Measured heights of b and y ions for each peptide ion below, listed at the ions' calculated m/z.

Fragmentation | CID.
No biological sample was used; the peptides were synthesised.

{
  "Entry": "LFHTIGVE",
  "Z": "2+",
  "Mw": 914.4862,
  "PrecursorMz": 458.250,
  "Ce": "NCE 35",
  "mz": [768.440,148.060,384.724,612.350,655.341,669.372,247.129,304.150,398.219,417.234,499.266,518.282,261.160,802.409,401.708],
  "rel": [100.0,42.0,15.0,13.0,12.0,12.0,7.0,6.0,6.0,4.0,4.0,4.0,2.0,2.0,1.0],
  "label": ["b7","y1","b7++","b5","y6","b6","y2","y3","b3","y4","b4","y5","b2","y7","y7++"]
}

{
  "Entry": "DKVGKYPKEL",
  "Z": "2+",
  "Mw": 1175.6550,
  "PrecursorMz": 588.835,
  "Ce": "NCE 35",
  "mz": [531.321,834.472,523.287,933.540,486.292,343.198,528.314,649.356,244.129,916.525,458.766,691.377,325.181,467.274,389.239,777.451,261.145,400.219,417.740,788.430],
  "rel": [100.0,67.0,66.0,56.0,35.0,25.0,24.0,21.0,20.0,20.0,15.0,15.0,14.0,7.0,5.0,5.0,4.0,2.0,2.0,2.0],
  "label": ["y9++","y7","b9++","y8","y4","b3","b5","y5","b2","b8","b8++","b6","y5++","y8++","y3","y6","y2","b4","y7++","b7"]
}

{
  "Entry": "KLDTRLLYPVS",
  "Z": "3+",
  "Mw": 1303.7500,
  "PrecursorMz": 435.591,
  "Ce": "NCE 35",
  "mz": [600.361,502.300,550.827,424.255,357.213,614.362,302.171,420.769,474.779],
  "rel": [100.0,54.0,31.0,17.0,6.0,5.0,3.0,3.0,1.0],
  "label": ["b10++","b8++","b9++","y7++","b3","b5","y3","b7++","y8++"]
}

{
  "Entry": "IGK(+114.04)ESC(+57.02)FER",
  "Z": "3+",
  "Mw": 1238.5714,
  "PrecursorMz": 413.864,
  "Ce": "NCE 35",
  "mz": [395.182,563.751,451.230,535.240,304.162,349.650,306.134,611.261,315.166,542.293,175.119,226.119,698.293,171.113,271.650,468.716,629.325,827.335],
  "rel": [100.0,80.0,32.0,22.0,8.0,8.0,7.0,7.0,5.0,5.0,3.0,3.0,3.0,2.0,2.0,2.0,2.0,1.0],
  "label": ["b6++","y8++","y3","y7++","y2","y5++","y4++","y4","b5++","b4","y1","y3++","y5","b2","b4++","b7++","b5","y6"]
}

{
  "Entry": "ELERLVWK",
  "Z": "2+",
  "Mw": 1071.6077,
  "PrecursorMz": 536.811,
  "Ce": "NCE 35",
  "mz": [528.278,740.430,926.509,333.192,472.290,701.446,830.488,432.261,641.362,351.227,463.758],
  "rel": [100.0,25.0,17.0,13.0,8.0,3.0,3.0,2.0,2.0,1.0,1.0],
  "label": ["b4","b6","b7","y2","y7++","y5","y6","y3","b5","y5++","b7++"]
}

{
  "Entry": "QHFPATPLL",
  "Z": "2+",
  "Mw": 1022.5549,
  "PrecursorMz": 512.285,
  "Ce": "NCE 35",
  "mz": [342.239,446.737,682.331,390.195,892.468,413.193,611.376,443.286,581.283,245.186,266.125,758.445,448.255,779.383],
  "rel": [100.0,89.0,86.0,26.0,16.0,11.0,8.0,7.0,5.0,3.0,2.0,2.0,1.0,1.0],
  "label": ["y3","b8++","b6","b7++","b8","b3","y6","y4","b5","y2","b2","y7","y8++","b7"]
}